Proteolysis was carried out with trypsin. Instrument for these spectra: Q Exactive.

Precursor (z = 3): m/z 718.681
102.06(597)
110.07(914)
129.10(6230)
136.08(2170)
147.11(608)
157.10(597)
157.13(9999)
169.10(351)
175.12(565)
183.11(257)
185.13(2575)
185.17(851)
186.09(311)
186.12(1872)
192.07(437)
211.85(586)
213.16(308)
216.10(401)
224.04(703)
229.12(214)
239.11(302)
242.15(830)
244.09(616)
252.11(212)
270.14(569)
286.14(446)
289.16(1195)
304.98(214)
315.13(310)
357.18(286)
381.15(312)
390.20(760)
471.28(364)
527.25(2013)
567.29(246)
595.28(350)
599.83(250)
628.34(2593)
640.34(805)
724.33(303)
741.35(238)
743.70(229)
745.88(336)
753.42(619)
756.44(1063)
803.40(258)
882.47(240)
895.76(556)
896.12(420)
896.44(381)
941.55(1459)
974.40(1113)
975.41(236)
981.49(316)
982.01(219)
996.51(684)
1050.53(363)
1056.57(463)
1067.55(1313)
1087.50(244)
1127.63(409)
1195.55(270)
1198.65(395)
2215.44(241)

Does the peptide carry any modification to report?
Negative.

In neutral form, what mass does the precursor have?
2153.021 Da, i.e. (m/z − 1.00728) × 3.

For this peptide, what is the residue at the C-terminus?
Lysine, symbol K.

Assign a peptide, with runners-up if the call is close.
GKTNEEDEALANELIHNEK
Match confidence: 99%
Alternatives: none found

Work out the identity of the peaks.
147.11 [y1 +K]; 390.20 [y3 +NE]; 527.25 [y4 +H]; 640.34 [y5 +I]; 753.42 [y6 +L]; 882.47 [y7 +E]; 996.51 [y8 +N]; 1067.55 [y9 +A]; 186.12 [b2 +GK]; 974.40 [b9]; 1087.50 [b10 +L]; 129.10 [y1-H2O]; 1050.53 [y9-NH3]; 169.10 [b2-NH3]; 270.14 [b3-NH3]; 315.13 [internal-ANE]; 357.18 [internal-NEL]; 381.15 [internal-HNE]; 102.06 [immonium E]; 110.07 [immonium H]

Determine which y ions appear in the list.
y1, y3, y4, y5, y6, y7, y8 and y9.